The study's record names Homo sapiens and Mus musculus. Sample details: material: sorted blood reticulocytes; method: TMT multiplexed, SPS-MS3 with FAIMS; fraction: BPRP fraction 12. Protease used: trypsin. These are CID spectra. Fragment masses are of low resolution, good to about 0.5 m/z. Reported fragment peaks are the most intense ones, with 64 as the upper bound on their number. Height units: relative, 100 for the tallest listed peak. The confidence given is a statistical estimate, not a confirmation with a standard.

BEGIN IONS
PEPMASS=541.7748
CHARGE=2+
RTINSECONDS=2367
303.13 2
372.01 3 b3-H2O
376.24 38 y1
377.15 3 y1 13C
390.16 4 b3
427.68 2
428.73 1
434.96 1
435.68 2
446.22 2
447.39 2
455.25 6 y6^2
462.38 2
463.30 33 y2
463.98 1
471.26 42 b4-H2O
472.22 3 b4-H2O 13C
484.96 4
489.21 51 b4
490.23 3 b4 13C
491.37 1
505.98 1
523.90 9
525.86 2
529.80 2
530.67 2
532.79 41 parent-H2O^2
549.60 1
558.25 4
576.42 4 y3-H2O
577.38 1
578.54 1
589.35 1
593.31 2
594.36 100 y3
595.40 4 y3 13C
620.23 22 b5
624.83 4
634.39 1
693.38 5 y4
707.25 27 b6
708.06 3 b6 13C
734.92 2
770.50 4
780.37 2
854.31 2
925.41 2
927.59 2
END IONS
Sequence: [Acetyl]-MESVMSK[TMT6plex]
How sure: high
Modifications: acetylation on the N-terminus and a TMT 6/10/11-plex tag on K7 | Precursor error: -0.0 ppm | Bonds covered: 5 of 6 | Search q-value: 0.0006 | Neutral mass: 1081.535 Da | Order not shown by the fragments: E2-S3